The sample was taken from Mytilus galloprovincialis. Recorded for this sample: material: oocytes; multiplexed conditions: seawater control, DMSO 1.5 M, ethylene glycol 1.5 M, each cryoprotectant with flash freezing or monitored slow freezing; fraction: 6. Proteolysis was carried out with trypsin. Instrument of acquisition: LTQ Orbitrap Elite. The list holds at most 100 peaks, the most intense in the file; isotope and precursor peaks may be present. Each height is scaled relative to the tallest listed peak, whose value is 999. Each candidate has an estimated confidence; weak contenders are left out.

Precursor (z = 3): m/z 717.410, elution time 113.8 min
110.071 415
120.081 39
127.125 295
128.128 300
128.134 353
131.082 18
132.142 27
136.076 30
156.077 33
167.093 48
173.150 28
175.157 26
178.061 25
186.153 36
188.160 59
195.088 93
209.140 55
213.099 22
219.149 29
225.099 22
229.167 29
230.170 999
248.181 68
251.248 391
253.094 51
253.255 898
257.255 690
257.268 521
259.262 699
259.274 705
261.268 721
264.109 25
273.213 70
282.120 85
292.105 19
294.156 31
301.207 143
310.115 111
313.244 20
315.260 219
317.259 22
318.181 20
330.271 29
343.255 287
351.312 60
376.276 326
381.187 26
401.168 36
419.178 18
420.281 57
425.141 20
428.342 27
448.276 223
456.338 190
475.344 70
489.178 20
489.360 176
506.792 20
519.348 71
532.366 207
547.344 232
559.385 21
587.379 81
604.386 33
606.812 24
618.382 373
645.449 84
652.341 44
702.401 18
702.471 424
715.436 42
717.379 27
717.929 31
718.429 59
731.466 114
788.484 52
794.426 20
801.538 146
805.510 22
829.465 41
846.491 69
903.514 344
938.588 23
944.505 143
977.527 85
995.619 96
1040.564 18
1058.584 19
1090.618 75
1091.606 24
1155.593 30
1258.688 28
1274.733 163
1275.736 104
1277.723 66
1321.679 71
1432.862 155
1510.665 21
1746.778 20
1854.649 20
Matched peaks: 376.28 -> y1 +K(tmt), 475.34 -> y2 +V, 532.37 -> y3 +G, 645.45 -> y4 +L, 702.47 -> y5 +G, 801.54 -> y6 +V, 995.62 -> y8 +GH, 301.21 -> b1 +(tmt)-A, 448.28 -> b2 +F, 547.34 -> b3 +V, 618.38 -> b4 +A, 731.47 -> b5 +I, 788.48 -> b6 +G, 903.51 -> b7 +D, 1040.56 -> b8 +H, 1155.59 -> b9 +N(deam), 606.81 -> b10^2+ +G, 273.21 -> a1, 420.28 -> a2, 519.35 -> a3, 294.16 -> int GHV, 310.12 -> int GDH, 318.18 -> int FVA, 425.14 -> int GDHN(deam), 110.07 -> imm H, 120.08 -> imm F, 230.17 -> whole tag, 127.13 -> reporter ion, 128.13 -> reporter ion, 128.13 -> reporter ion
Sequence: (tmt)-AFVAIGDHN(deam)GHVGLGVK(tmt)
Posterior probability: 0.99
Mods: a TMT 6/10/11-plex tag on the N-terminus, deamidation on N9 and a TMT 6/10/11-plex tag on K17; Elemental formula: C92[13C]8H158N24[15N]2O26; Calculated monoisotopic mass: 2149.2050 Da; Intensity explained: 41%; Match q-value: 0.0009; From protein: Small ribosomal subunit protein uS5 (MGAL_10B072750, A0A8B6HN22); Residues: 170-186; Species: Mytilus galloprovincialis; Order not shown by the fragments: none